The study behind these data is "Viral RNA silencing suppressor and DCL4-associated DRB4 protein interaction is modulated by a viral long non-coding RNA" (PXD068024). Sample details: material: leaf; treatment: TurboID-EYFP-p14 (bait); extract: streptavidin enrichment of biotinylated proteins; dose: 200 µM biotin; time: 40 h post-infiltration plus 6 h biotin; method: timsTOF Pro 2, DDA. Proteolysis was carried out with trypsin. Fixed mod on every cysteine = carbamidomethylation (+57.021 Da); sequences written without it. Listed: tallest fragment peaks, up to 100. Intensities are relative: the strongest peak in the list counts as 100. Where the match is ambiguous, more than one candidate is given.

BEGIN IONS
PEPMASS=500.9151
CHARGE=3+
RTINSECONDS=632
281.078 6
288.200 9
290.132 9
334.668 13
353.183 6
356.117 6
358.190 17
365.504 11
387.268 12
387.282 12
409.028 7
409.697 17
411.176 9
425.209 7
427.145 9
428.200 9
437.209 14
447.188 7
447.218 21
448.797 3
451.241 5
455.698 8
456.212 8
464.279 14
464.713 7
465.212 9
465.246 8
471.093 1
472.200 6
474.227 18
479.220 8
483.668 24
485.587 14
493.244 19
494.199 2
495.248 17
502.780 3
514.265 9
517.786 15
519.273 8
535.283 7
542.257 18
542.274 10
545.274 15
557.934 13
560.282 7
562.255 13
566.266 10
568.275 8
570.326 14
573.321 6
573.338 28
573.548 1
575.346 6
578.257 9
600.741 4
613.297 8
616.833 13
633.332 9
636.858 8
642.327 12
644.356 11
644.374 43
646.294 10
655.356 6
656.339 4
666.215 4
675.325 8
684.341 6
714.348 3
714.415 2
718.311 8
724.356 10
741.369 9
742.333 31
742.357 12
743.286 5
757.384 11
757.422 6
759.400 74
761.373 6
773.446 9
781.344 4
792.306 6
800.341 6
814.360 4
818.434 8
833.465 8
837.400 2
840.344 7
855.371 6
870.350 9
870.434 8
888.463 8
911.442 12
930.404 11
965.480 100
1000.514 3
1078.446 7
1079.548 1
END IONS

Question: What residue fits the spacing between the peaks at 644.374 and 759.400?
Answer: Subtraction gives 115.026, which matches the residue mass of aspartate (D) (115.027).

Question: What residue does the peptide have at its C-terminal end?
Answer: Arginine, symbol R.

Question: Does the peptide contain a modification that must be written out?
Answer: No, none.

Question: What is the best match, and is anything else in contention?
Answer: QRQEAEDAGEVLR
P(correct): 0.95

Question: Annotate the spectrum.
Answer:
m/z 288.200: y2
m/z 387.268: y3
m/z 455.698: b8-H2O(2+)
m/z 464.713: b8(2+)
m/z 495.248: parent-NH3(3+)
m/z 542.274: b4
m/z 573.338: y5
m/z 613.297: b5
m/z 644.374: y6
m/z 742.357: b6
m/z 759.400: y7
m/z 840.344: b7-NH3
m/z 870.434: y8-H2O

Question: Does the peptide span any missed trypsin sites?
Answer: Cleavage did not occur after R2; the total is 1.

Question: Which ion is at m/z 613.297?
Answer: m/z 613.297 = b5; the first 5 residues (QRQEA), charge 1+.